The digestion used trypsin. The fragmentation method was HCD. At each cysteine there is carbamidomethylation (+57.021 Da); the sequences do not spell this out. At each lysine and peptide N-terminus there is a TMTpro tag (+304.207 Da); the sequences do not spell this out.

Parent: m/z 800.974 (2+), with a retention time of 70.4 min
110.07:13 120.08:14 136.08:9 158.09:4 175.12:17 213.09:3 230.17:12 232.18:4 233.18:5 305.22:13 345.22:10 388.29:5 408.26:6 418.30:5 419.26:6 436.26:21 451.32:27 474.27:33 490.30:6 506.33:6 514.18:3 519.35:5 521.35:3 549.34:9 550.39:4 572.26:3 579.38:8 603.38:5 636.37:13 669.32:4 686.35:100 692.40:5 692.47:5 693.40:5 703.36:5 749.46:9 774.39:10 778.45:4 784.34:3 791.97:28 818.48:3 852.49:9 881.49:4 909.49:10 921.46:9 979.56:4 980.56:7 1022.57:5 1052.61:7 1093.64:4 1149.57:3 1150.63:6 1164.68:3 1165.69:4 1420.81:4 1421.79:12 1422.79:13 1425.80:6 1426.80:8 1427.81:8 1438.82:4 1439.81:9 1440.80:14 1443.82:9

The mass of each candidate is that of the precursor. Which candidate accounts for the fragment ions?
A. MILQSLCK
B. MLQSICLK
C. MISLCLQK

Candidate C. Matched b and y ions: 6 for A, 7 for B and 13 for C.

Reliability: 99%
What each peak is:
451.32 → y1 +K
579.38 → y2 +Q
692.47 → y3 +L
852.49 → y4 +C
1052.61 → y6 +SL
1165.69 → y7 +I
436.26 → b1 +M
549.34 → b2 +I
636.37 → b3 +S
749.46 → b4 +L
909.49 → b5 +C
1022.57 → b6 +L
1150.63 → b7 +Q
408.26 → a1
521.35 → a2
881.49 → a5
791.97 → p-H2O++
305.22 → tag ion